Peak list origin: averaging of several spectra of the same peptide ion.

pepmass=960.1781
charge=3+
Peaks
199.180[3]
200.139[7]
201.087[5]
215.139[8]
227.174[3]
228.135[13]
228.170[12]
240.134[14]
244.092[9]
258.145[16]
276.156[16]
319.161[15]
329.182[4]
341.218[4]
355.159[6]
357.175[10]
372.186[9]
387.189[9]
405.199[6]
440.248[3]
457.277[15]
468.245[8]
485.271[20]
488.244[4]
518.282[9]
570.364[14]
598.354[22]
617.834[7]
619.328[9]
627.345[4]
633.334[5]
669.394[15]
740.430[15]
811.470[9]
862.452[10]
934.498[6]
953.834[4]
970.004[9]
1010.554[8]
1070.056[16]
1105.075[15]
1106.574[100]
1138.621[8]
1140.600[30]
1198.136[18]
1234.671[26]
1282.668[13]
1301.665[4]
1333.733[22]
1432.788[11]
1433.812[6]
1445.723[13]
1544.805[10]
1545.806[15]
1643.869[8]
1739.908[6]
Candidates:
  KENIIAAAQ[Deamidated]AGASGYVVKPFTAATLEEK: 0.99
Chemical formula: C129H208N32O42 | Theoretical neutral mass: 2877.5124 Da | Explained intensity: 77% | Cleavages seen: 19 of 27 | Taxon: Escherichia coli | Order taken from the database: K1-E2, G11-A12, S13-Y15, P19-F20, T21-A23, E27-K28
Interpreted peaks: 276.156 (y(2)+); 405.199 (y(3)+); 518.282 (y(4)+); 619.328 (y(5)+); 862.452 (y(8)+); 1106.574 (y(10)+); 1234.671 (y(11)+); 617.834 (y(11)++); 1333.733 (y(12)+); 1432.788 (y(13)+); 1739.908 (y(16)+); 934.498 (y(18)++); 970.004 (y(19)++); 1070.056 (y(21)++); 258.145 (b(2)+); 372.186 (b(3)+); 485.271 (b(4)+); 598.354 (b(5)+); 669.394 (b(6)+); 740.430 (b(7)+); 811.470 (b(8)+); 1545.806 (b(16)+); 387.189 (y(3)-H2O+); 240.134 (b(2)-H2O+); 355.159 (b(3)-NH3+); 468.245 (b(4)-NH3+); 633.334 (b(14)-H2O++); 457.277 (a(4)+); 570.364 (a(5)+); 199.180 (int. II-CO); 200.139 (int. NI-CO); 201.087 (int. AQ[Deamidated]); 215.139 (int. TL); 227.174 (int. II); 228.135 (int. NI); 228.170 (int. VK); 244.092 (int. EN); 341.218 (int. NII); 357.175 (int. ENI); 488.244 (int. PFTAA); 1433.812 (y(13)+ iso1)

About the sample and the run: The biological source of the sample is Escherichia coli. Fragmented using HCD.